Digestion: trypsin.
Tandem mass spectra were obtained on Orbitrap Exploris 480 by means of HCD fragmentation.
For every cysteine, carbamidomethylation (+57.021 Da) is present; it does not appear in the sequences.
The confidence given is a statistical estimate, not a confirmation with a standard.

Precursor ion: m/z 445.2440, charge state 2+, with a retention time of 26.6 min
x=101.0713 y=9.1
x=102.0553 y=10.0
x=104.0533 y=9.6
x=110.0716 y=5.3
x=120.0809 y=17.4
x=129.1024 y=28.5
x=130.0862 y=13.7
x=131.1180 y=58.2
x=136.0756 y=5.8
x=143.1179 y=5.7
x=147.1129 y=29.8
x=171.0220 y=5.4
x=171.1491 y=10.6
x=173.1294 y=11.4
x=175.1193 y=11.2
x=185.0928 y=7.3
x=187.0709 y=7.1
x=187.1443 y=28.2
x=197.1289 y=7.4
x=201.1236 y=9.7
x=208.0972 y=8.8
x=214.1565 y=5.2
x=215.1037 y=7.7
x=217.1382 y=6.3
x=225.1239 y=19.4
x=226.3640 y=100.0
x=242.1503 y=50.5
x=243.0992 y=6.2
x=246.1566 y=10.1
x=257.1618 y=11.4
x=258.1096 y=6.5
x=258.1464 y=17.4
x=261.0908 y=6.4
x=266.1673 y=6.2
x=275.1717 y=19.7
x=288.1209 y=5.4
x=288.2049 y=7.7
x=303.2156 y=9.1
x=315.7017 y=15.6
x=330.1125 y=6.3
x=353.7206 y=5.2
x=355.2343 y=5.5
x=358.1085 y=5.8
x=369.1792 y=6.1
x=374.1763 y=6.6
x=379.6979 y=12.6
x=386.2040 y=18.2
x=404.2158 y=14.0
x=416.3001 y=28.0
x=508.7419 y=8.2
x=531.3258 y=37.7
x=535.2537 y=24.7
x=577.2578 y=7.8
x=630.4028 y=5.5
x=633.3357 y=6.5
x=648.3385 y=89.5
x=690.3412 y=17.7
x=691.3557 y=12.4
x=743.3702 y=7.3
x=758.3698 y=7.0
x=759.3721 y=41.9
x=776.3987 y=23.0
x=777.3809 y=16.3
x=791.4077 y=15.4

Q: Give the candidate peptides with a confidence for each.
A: LQLMEQK - confident, 99%

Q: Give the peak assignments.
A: 101.0713 -> imm(Q) | 102.0553 -> imm(E) | 104.0533 -> imm(M) | 129.1024 -> y1-H2O | 130.0862 -> y1-NH3 | 147.1129 -> y1 | 214.1565 -> a2 | 225.1239 -> b2-NH3 | 242.1503 -> b2 | 257.1618 -> y2-H2O | 258.1464 -> y2-NH3 | 275.1717 -> y2 | 355.2343 -> b3 | 374.1763 -> int. LME | 379.6979 -> y6-H2O++ | 386.2040 -> y3-H2O | 404.2158 -> y3 | 535.2537 -> y4 | 648.3385 -> y5 | 743.3702 -> b6 | 759.3721 -> y6-NH3 | 776.3987 -> y6

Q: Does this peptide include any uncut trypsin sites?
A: None.

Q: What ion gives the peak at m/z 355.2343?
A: The identity of the m/z 355.2343 peak is b3: the first 3 residues (LQL), charge 1+.